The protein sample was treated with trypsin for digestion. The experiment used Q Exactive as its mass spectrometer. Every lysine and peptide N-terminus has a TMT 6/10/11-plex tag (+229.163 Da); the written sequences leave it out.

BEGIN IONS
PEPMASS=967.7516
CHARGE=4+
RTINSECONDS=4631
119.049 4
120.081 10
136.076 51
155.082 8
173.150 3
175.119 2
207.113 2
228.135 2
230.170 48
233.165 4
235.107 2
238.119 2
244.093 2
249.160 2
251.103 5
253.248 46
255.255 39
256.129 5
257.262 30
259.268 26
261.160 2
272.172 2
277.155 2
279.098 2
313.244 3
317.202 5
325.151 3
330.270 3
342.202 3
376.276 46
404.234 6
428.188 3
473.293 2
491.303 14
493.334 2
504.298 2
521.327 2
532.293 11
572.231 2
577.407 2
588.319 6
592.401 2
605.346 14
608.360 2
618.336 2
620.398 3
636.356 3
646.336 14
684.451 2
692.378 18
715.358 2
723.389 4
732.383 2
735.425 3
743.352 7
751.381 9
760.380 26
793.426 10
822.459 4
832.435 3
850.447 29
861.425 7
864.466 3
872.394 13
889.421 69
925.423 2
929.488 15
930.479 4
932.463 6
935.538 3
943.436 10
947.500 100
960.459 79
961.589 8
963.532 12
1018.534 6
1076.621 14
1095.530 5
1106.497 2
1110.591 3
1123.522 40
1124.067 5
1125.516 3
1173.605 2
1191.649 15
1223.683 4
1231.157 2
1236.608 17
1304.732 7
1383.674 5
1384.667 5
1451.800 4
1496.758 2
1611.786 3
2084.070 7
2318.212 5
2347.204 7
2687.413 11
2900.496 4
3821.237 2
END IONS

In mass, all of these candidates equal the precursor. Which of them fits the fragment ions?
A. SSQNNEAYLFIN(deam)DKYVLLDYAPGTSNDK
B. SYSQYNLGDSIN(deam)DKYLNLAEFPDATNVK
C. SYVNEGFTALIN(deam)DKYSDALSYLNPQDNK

A
Matched b and y ions by option: 24 for A, 3 for B and 3 for C.

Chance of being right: 98%
Peaks accounted for:
120.081: Imm-F
136.076: Imm-Y
155.082: int. PG
207.113: int. AY-28
230.170: intact tag
233.165: int. LF-28
235.107: int. AY
238.119: int. PGT-18
244.093: int. NE
249.160: int. YL-28
251.103: int. DY-28
256.129: int. PGT
261.160: int. LF
277.155: int. YL
279.098: int. DY
317.202: b_1
342.202: int. LLD
376.276: y_1
404.234: b_2
473.293: y_2-18
491.303: y_2
493.334: int. KY-28
504.298: a_3
521.327: int. KY
532.293: b_3
572.231: int. PGTSND
588.319: y_3-17
605.346: y_3
620.398: int. KYV
636.356: int. DKY
646.336: b_4
692.378: y_4
732.383: a_5
735.425: int. DKYV
743.352: b_5-17
751.381: int. N(deam)DKY
760.380: b_5
793.426: y_5
832.435: y_6-18
850.447: y_6
861.425: a_6
872.394: b_6-17
889.421: b_6
929.488: y_7-18
930.479: y_7-17
932.463: a_7
943.436: b_7-17
947.500: y_7
960.459: b_7
1018.534: y_8
1095.530: a_8
1106.497: b_8-17
1123.522: b_8
1124.067: b_15(2+)
1173.605: b_16(2+)
1236.608: b_9
1383.674: b_10
1384.667: b_10 isotope
1496.758: b_11
1611.786: b_12
2084.070: b_14
2687.413: b_19